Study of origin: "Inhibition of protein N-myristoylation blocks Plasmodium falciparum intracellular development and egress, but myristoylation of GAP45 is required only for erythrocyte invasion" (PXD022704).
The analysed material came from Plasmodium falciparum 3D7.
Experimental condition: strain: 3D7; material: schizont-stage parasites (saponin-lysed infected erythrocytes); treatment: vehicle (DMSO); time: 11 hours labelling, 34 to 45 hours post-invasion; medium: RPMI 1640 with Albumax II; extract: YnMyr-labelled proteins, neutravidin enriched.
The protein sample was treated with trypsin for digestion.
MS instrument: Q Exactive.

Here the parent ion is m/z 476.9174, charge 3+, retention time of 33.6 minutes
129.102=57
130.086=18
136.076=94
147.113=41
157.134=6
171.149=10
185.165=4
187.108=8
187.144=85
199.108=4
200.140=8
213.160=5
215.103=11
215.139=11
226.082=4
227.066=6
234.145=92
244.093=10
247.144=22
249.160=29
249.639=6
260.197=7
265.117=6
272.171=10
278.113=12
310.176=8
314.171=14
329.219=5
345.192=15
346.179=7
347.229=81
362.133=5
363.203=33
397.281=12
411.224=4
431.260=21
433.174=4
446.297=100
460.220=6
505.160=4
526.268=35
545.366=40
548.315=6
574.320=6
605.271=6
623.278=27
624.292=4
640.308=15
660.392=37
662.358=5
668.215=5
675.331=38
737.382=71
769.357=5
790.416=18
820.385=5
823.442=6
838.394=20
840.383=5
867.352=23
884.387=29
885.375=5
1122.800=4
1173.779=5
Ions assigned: 446.297 y4, 136.076 imm(Y), 234.145 y2, 347.229 y3, 129.102 y1-18, 147.113 y1, 545.366 y5, 660.392 y6, 526.268 b4, 363.203 b3, 884.387 b7, 623.278 b5-17, 867.352 b7-17, 130.086 y1-17, 640.308 b5, 345.192 b3-18, 314.171 internal-DVV, 278.113 internal-YN, 215.139 y4-17^2, 215.103 internal-DV, 244.093 internal-NE, 200.140 b2, 187.108 internal-DV-28, 346.179 b3-17, 213.160 internal-VL, 329.219 y3-18, 769.357 b6, 226.082 internal-NE-18, 185.165 internal-VL-28
Sequences that fit:
* KAYYNEDVVLSK (confidence 99%)
PTMs: none | Chemical formula: C65H101N15O21 | Calculated monoisotopic mass: 1427.7296 Da | Mass error: +0.5 ppm | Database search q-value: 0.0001 | Protein match: Vacuolar iron transporter (VIT, Q8I5I0) | Position in protein: 11-22 | Organism: Plasmodium falciparum | Precursor neutral mass: 1427.730 Da